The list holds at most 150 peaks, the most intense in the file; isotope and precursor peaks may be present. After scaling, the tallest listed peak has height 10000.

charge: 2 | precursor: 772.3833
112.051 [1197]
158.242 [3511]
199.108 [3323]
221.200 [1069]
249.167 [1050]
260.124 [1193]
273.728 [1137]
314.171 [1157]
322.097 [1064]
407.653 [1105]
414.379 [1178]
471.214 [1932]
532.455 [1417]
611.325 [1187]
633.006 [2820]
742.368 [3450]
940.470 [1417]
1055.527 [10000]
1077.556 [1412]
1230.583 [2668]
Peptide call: SATTQPSTKEAQPTP
Est. probability: 0.60
Not ruled out: none in contention
What each peak is:
199.108,y2-H2O
260.124,b3
314.171,y3
471.214,b5-H2O
940.470,y9-H2O
1055.527,y10
1230.583,b12

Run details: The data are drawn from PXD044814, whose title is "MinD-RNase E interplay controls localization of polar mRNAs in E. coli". Sample species: Escherichia coli. Sample details: strain: chi1488 (minicell-producing); material: minicells (cell poles); extract: anti-GFP pull-down of MS2-GFP-bound RNA, on-bead tryptic digest. Digest: trypsin. The spectra were recorded on Q Exactive Plus. Note that fragments of known charge are reported as if singly charged.